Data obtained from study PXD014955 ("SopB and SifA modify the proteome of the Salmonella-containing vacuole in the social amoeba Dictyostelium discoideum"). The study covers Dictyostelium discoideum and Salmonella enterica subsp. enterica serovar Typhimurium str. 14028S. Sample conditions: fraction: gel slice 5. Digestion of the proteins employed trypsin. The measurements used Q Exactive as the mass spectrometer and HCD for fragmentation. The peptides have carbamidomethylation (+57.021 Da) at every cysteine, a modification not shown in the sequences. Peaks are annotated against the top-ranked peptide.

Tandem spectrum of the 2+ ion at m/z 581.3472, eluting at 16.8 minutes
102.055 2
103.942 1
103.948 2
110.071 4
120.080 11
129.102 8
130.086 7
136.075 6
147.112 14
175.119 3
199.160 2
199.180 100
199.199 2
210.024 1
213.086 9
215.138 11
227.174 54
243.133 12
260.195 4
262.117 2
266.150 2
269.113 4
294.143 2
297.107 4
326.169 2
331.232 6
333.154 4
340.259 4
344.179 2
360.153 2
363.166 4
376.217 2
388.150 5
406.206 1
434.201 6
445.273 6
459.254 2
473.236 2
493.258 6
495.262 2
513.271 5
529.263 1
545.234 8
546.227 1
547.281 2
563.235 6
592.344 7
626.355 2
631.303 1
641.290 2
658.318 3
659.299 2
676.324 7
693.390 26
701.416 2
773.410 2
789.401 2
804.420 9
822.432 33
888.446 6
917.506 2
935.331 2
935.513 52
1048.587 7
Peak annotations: E immonium 102.055 | F immonium 120.080 | y1-H2O 129.102 | y1-NH3 130.086 | y1 147.112 | a2 199.180 | internal LE-CO 215.138 | b2 227.174 | internal LE 243.133 | y2 260.195 | internal FN 262.117 | internal LET-H2O 326.169 | y3 331.232 | internal FNA 333.154 | b3 340.259 | internal LET 344.179 | internal TFN 363.166 | internal TFNA 434.201 | y4 445.273 | y8-H2O++ 459.254 | y5 592.344 | y6 693.390 | y7-H2O 804.420 | y7 822.432 | y8-H2O 917.506 | y8 935.513
What it could be:
1. LLLETFNAIK (confidence 99%)
Theoretical neutral mass: 1160.6805 Da | Precursor error: -0.6 ppm | Intensity explained: 76% | Backbone bonds with an ion: 8 of 9 | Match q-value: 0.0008 | Source protein: Beta-xylosidase-like protein (DDB_G0288289, Q54J53) | Residues: 200-209 | Protein's organism: Dictyostelium discoideum | Observed mass: 1160.680 Da